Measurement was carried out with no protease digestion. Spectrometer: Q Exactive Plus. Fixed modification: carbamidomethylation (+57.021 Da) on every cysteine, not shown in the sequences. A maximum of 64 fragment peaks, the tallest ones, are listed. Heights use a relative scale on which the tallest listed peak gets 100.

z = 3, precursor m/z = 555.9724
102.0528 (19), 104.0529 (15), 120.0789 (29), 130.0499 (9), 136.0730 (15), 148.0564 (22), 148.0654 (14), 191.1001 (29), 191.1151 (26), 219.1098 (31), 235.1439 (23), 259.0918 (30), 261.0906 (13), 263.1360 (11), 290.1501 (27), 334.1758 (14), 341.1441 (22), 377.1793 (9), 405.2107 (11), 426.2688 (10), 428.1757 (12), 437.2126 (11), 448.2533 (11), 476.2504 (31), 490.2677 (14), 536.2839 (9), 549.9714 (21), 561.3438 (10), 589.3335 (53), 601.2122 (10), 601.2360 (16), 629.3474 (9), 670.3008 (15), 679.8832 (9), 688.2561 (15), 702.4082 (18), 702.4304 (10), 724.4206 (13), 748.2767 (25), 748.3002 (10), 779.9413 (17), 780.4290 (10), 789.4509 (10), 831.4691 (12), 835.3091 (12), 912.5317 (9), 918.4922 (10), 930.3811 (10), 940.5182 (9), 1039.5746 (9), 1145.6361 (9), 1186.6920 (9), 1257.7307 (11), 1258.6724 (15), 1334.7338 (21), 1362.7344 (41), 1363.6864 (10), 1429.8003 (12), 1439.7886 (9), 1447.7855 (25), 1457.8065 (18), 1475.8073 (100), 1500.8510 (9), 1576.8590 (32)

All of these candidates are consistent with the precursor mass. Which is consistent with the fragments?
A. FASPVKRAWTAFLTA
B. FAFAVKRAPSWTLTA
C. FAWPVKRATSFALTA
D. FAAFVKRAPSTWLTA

Best fit: D

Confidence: 98%
Peak annotations: 120.0789 imm F, 191.1001 y2, 191.1151 a2, 219.1098 b2, 290.1501 b3, 437.2126 b4, 490.2677 y4, 536.2839 b5, 549.9714 parent-H2O^3+, 679.8832 y12-H2O^2+, 724.4206 y13^2+, 779.9413 b14-H2O^2+, 780.4290 b14-NH3^2+, 1334.7338 a12, 1362.7344 b12, 1429.8003 y13-H2O, 1447.7855 y13, 1457.8065 b13-H2O, 1475.8073 b13, 1500.8510 y14-H2O, 1576.8590 b14